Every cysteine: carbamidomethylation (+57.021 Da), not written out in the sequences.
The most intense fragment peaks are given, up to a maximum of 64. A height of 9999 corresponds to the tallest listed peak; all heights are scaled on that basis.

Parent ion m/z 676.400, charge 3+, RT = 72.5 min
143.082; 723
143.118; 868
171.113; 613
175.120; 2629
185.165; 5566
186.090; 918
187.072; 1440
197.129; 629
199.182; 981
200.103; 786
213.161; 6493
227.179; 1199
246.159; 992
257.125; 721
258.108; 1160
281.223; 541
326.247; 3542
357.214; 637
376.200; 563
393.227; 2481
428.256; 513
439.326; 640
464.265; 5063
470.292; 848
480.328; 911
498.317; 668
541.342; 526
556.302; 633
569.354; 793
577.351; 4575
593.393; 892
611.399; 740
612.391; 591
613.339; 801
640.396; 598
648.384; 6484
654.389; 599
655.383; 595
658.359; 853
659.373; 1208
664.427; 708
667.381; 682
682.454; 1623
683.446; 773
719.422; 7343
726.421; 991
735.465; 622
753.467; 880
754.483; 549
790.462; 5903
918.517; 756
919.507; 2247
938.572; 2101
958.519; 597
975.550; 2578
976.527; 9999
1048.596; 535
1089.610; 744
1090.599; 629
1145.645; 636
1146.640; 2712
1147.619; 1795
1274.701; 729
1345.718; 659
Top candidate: VIILTAAAQGIGQ[Deamidated]AAALAFAR [99%]
Calculated monoisotopic mass: 2026.1575 Da
Intensity explained: 76%
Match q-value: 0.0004
Residues the ladder does not order: V1-I2, T5-A7
Fragment matches:
143.082; 723 int(AA)
143.118; 868 int(GI-28)
171.113; 613 int(GI)
175.120; 2629 y(1)
185.165; 5566 a(2)
186.090; 918 int(QG)
187.072; 1440 int(GQ[Deamidated])
197.129; 629 ?
199.182; 981 int(II-28)
200.103; 786 int(AQ)
213.161; 6493 b(2)
227.179; 1199 int(II)
246.159; 992 y(2)
257.125; 721 int(AQG)
258.108; 1160 int(GQ[Deamidated]A)
281.223; 541 ?
326.247; 3542 b(3)
357.214; 637 int(LTAA)
376.200; 563 y(3)-17
393.227; 2481 y(3)
428.256; 513 ?
439.326; 640 b(4)
464.265; 5063 y(4)
470.292; 848 ?
480.328; 911 ?
498.317; 668 ?
541.342; 526 ?
556.302; 633 ?
569.354; 793 ?
577.351; 4575 y(5)
593.393; 892 ?
611.399; 740 ?
612.391; 591 ?
613.339; 801 ?
640.396; 598 ?
648.384; 6484 y(6)
654.389; 599 ?
655.383; 595 ?
658.359; 853 ?
659.373; 1208 ?
664.427; 708 ?
667.381; 682 ?
682.454; 1623 b(7)
683.446; 773 ?
719.422; 7343 y(7)
726.421; 991 ?
735.465; 622 ?
753.467; 880 ?
754.483; 549 ?
790.462; 5903 y(8)
918.517; 756 ?
919.507; 2247 y(9)
938.572; 2101 b(10)
958.519; 597 ?
975.550; 2578 ?
976.527; 9999 y(10)
1048.596; 535 ?
1089.610; 744 y(11)
1090.599; 629 ?
1145.645; 636 ?
1146.640; 2712 y(12)
1147.619; 1795 ?
1274.701; 729 y(13)
1345.718; 659 y(14)

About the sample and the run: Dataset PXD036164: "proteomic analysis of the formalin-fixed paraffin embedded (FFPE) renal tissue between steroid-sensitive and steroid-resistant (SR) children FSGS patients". Taxon: Homo sapiens. Recorded for this sample: material: kidney biopsy, formalin-fixed paraffin-embedded; clinical group: focal segmental glomerulosclerosis (children). Digested with trypsin. Instrument used: Q Exactive HF. Fragmentation used: HCD.